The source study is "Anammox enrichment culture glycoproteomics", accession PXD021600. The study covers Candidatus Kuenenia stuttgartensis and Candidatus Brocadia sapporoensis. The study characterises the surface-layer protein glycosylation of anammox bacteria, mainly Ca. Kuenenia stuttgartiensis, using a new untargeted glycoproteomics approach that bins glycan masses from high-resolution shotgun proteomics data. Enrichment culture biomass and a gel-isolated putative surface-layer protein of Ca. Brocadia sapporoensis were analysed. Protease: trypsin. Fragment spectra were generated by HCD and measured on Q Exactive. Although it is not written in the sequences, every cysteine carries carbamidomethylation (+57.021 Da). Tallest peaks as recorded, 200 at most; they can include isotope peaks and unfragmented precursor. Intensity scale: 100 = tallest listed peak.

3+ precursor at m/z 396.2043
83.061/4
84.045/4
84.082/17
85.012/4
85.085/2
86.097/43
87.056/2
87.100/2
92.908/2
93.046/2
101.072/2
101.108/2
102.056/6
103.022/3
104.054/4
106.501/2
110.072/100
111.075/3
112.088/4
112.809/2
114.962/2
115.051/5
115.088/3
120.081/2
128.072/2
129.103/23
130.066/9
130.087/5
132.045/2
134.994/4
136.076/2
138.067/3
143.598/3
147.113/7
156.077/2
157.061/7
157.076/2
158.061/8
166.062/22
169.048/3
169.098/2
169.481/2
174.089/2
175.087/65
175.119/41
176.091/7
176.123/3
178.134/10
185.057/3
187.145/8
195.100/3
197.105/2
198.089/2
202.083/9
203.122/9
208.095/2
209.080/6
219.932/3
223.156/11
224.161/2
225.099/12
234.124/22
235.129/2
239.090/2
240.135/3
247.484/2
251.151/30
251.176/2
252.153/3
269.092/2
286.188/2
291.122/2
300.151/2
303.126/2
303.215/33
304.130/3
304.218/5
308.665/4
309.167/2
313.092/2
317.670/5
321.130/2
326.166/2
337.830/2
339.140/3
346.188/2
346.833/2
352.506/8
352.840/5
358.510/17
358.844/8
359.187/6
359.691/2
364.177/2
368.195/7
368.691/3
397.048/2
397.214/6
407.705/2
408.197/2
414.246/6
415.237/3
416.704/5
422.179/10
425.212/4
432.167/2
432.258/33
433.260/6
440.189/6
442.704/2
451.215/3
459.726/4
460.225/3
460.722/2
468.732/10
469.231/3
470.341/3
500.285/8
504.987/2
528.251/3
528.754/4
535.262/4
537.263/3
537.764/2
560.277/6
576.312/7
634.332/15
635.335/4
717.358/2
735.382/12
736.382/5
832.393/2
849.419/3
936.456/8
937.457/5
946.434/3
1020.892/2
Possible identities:
- LHSNTW[Oxidation]EKR - 0.90
Modifications: oxidation on W6; Elemental formula: C51H79N17O16; Theoretical neutral mass: 1185.5891 Da; Intensity explained: 59%; Backbone bonds with an ion: 8 of 8; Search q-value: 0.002; Precursor neutral mass: 1185.591 Da; Stretches of unproven order: none
Peak assignments:
* 175.119 = y1
* 303.215 = y2
* 432.258 = y3
* 634.332 = y4
* 317.670 = y4(2+)
* 735.382 = y5
* 368.195 = y5(2+)
* 849.419 = y6
* 425.212 = y6(2+)
* 936.456 = y7
* 468.732 = y7(2+)
* 537.263 = y8(2+)
* 358.510 = y8(3+)
* 251.151 = b2
* 442.704 = b7(2+)
* 286.188 = y2-NH3
* 143.598 = y2-NH3(2+)
* 414.246 = y3-H2O
* 308.665 = y4-H2O(2+)
* 359.187 = y5-H2O(2+)
* 832.393 = y6-NH3
* 416.704 = y6-NH3(2+)
* 459.726 = y7-H2O(2+)
* 528.251 = y8-H2O(2+)
* 528.754 = y8-NH3(2+)
* 535.262 = b5-H2O
* 223.156 = a2
* 174.089 = int SN-CO
* 197.105 = int HS-CO
* 202.083 = int SN
* 225.099 = int HS
* 304.130 = int TW[Oxidation]
* 321.130 = int HSN-H2O
* 339.140 = int HSN
* 440.189 = int HSNT
* 84.045 = imm. E-H2O
* 84.082 = imm. K-NH3
* 86.097 = imm. L/I
* 87.056 = imm. N
* 101.108 = imm. K
* 102.056 = imm. E
* 110.072 = imm. H
* 112.088 = imm. R-NH3
* 85.085 = imm. K-NH3+i
* 87.100 = imm. L/I+i
* 111.075 = imm. H+i
* 176.123 = y1+i
* 224.161 = a2+i
* 252.153 = b2+i
* 304.218 = y2+i
* 309.167 = y4-H2O(2+)+i
* 358.844 = y8(3+)+i
* 359.691 = y5-H2O(2+)+i
* 433.260 = y3+i
* 460.225 = y7-H2O(2+)+i
* 460.722 = y7-H2O(2+)+2i
* 469.231 = y7(2+)+i
* 537.764 = y8(2+)+i
* 635.335 = y4+i
* 736.382 = y5+i
* 937.457 = y7+i